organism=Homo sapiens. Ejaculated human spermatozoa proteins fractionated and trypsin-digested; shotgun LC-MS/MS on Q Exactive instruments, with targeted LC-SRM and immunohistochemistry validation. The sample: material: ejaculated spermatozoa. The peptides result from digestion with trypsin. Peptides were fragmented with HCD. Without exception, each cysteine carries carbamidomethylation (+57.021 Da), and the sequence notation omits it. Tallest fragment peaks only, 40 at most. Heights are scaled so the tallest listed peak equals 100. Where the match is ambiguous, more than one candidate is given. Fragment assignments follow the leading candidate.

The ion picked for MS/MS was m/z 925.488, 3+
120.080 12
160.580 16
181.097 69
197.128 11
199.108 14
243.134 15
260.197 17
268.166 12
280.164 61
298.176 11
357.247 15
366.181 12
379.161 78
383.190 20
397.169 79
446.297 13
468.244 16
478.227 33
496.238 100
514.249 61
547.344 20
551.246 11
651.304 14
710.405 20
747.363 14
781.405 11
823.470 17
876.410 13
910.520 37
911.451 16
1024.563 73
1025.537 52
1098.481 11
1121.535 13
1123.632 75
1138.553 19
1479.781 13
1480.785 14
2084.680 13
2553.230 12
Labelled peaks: 260.20 = y2 +LK; 446.30 = y4 +SV; 547.34 = y5 +T; 710.41 = y6 +Y; 910.52 = y8 +SI; 1024.56 = y9 +N; 1123.63 = y10 +V; 514.25 = b5; 781.41 = b8 +PVA; 397.17 = b4-H2O; 496.24 = b5-H2O; 181.10 = internal PT-H2O; 197.13 = internal VP; 199.11 = internal PT; 243.13 = internal IE; 268.17 = internal PVA; 280.16 = internal PTV-H2O; 298.18 = internal PTV; 383.19 = internal PVAD; 478.23 = internal NSIY
Leading candidate: ESPTVPVADNATIENIVNSIYTSVLK (0.90)
Modifications: none; Monoisotopic mass: 2773.4386 Da; Backbone bonds with an ion: 9 of 25; Measured neutral mass: 2773.442 Da; Residues whose order the peaks leave open: E1-V5, P6-A8, D9-I16, S19-I20, S23-V24, L25-K26